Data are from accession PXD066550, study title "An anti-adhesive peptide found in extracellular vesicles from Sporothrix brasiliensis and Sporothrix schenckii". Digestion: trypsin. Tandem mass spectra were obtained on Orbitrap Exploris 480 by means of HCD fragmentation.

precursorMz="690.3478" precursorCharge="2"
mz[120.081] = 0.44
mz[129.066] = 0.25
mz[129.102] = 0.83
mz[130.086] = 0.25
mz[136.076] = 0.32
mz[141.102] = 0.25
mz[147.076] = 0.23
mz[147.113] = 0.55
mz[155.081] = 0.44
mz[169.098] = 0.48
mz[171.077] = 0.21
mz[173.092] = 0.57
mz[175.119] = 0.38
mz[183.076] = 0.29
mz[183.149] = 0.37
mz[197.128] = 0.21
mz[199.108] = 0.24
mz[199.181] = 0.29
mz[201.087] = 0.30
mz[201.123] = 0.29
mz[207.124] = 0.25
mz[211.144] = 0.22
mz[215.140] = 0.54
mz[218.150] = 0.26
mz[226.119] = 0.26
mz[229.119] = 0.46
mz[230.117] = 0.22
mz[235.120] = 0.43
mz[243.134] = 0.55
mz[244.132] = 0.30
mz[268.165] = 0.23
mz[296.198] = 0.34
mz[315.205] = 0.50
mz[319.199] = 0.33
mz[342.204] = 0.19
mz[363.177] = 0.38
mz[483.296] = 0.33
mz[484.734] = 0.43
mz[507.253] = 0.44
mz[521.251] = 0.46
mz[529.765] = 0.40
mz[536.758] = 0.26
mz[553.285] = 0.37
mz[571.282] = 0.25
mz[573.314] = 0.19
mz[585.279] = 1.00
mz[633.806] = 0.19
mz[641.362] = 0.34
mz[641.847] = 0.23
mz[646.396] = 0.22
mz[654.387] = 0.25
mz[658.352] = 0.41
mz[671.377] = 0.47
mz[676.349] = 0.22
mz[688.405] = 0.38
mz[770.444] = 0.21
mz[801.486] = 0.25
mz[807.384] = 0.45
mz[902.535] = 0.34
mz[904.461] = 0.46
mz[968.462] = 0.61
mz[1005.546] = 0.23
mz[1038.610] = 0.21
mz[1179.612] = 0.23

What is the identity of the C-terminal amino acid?
Lysine (K).

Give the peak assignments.
147.113 (y1), 218.150 (y2), 319.199 (y3), 688.405 (y6), 801.486 (y7), 902.535 (y8), 1005.546 (y9), 1179.612 (y11), 201.087 (b2), 129.102 (y1-H2O), 130.086 (y1-NH3), 201.123 (y2-NH3), 671.377 (y6-NH3), 183.076 (b2-H2O), 173.092 (a2), 483.296 (int. LQQL)

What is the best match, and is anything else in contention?
EASSCTLQQLTAK
Assignment confidence: very high, 99%
Alternatives: none in contention

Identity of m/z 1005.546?
mz=1005.546; ion=y9; description=the last 9 residues (CTLQQLTAK), charge 1+

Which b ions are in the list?
b2.

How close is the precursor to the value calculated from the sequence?
The calculated m/z equals 690.3454; accordingly, the error equals +3.5 ppm.

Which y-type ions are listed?
y1, y2, y3, y6, y7, y8, y9 and y11.